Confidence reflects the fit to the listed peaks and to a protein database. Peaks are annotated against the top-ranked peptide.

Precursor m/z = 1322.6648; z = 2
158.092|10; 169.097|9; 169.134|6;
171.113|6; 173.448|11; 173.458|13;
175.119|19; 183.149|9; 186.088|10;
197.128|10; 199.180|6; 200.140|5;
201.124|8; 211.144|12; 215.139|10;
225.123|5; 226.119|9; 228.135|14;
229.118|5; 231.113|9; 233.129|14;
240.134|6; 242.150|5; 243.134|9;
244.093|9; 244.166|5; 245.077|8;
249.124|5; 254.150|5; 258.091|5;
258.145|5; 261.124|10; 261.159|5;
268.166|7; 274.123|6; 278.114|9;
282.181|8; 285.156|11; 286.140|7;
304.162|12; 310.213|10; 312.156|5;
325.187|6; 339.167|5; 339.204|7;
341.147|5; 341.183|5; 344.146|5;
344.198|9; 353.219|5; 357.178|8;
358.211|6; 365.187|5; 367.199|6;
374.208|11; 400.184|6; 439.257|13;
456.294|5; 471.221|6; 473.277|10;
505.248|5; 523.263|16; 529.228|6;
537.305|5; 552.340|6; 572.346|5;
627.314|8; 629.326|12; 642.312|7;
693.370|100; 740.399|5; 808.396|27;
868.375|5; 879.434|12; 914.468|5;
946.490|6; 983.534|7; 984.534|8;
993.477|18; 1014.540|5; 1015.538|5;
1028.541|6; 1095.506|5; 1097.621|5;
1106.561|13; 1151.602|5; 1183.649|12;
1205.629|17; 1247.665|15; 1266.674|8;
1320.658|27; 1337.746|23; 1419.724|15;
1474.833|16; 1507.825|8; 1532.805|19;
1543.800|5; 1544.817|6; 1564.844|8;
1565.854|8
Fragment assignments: y1 +R 175.119, y5 523.263, y7 +GI 693.370, y8 +N[Deamidated] 808.396, y9 +A 879.434, y10 +N 993.477, y11 +L 1106.561, y12 +V 1205.629, y13 +D 1320.658, y14 +V 1419.724, y15 +L 1532.805, b2 +NA 186.088, b3 +V 285.156, b4 +D 400.184, b5 +E 529.228, b6 +L 642.312, b8-NH3 868.375, b10-NH3 1095.506, a2 158.092, int GIG 228.135, int AN[Deamidated]G 244.093, int GGY 278.114, int AVD 286.140, int ELN-H2O 339.167, int VDE 344.146, int ELN 357.178, int LNEN 471.221
Proposed peptides: {"NAVDELNENILVDVLNAN[Deamidated]GIGGYAR": "confident"}
Modified residues: deamidation on N18; Molecular formula: C113H182N32O41; Theoretical neutral mass: 2643.3140 Da; Matched intensity: 42%; Bonds covered: 16 of 24; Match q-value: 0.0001; From protein: LytR/CpsA/Psr regulator C-terminal domain-containing protein (HMPREF0397_1146, D5RD61); Species: Fusobacterium nucleatum; Neutral mass: 2643.315 Da

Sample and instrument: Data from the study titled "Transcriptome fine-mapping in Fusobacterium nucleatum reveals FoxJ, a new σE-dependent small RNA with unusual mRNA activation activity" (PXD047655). Source organism: Fusobacterium nucleatum subsp. nucleatum ATCC 23726. Sample conditions: strain: ATCC 23726; material: cells; genome: NZ_CP028109.1. The proteins were cleaved with trypsin. Instrument: Orbitrap Fusion (fragmentation by HCD).